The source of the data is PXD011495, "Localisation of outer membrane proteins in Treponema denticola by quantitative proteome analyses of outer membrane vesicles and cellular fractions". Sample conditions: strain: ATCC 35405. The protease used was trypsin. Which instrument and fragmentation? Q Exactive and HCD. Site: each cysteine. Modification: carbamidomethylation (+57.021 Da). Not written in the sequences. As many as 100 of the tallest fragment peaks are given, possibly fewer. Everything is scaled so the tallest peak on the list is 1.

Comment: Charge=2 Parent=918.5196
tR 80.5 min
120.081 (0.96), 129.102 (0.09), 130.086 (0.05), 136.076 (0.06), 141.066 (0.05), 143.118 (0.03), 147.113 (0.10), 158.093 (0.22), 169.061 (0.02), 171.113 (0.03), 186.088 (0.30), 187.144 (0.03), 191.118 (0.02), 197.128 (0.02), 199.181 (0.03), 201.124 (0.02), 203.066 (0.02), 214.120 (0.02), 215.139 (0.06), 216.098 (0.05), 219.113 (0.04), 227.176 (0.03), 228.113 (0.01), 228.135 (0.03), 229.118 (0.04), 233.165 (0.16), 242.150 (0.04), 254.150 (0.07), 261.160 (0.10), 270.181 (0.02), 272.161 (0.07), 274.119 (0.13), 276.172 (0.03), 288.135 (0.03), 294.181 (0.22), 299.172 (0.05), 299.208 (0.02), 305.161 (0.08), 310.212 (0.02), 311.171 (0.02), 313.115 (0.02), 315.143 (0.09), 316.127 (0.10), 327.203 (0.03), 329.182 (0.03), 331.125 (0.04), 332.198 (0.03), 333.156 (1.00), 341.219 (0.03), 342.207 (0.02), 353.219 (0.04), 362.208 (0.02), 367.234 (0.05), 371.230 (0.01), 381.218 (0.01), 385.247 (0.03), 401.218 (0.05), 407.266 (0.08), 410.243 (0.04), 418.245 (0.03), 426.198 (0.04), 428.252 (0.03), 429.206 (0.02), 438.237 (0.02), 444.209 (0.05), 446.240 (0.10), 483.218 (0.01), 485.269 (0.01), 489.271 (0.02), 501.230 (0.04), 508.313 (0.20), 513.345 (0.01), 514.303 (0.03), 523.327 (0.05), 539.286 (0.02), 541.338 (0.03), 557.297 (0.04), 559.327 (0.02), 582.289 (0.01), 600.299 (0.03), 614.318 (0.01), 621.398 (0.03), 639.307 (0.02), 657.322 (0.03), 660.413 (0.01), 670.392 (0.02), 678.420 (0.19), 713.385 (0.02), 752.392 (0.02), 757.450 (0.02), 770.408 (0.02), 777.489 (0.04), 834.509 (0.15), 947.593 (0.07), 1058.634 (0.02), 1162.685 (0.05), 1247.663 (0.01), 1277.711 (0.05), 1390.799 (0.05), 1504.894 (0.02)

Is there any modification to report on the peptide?
No, nothing to report.

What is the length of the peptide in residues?
Residues: 17.

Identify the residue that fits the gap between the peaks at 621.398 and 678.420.
Delta = 57.022; match: glycine (G) (residue mass 57.021).

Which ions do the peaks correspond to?
147.113: y1; 294.181: y2; 407.266: y3; 508.313: y4; 621.398: y5; 678.420: y6; 777.489: y7; 834.509: y8; 947.593: y9; 1162.685: y11; 1277.711: y12; 1390.799: y13; 186.088: b2; 333.156: b3; 446.240: b4; 559.327: b5; 129.102: y1-18; 130.086: y1-17; 276.172: y2-18; 660.413: y6-18; 1058.634: y10-17; 169.061: b2-17; 315.143: b3-18; 316.127: b3-17; 657.322: b6-17; 158.093: a2; 305.161: a3; 418.245: a4; 143.118: internal LG-28; 171.113: internal LG; 187.144: internal IT-28; 191.118: internal AF-28; 197.128: internal IT-18; 199.181: internal IL-28; 201.124: internal LD-28; 203.066: internal DS; 214.120: internal GVG; 215.139: internal IT; 216.098: internal SQ; 219.113: internal AF; 227.176: internal IL; 229.118: internal LD; 233.165: internal FI-28; 242.150: internal QL; 254.150: internal GIT-18; 261.160: internal FI; 270.181: internal LGV; 272.161: internal GIT; 299.172: internal QLG; 311.171: internal SQL-18; 313.115: internal DSQ-18; 327.203: internal LGVG; 329.182: internal SQL; 331.125: internal DSQ; 332.198: internal AFI; 362.208: internal TLF; 371.230: internal VGIT; 385.247: internal GITL; 444.209: internal LDSQ; 489.271: internal FILD; 120.081: immonium F

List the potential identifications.
NAFILDSQLGVGITLFK
Estimated confidence: very strong
Next best: -

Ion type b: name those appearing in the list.
b2, b3, b4 and b5.

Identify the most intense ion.
m/z: 333.156 | Ion: b3 | Description: the first 3 residues (NAF), charge 1+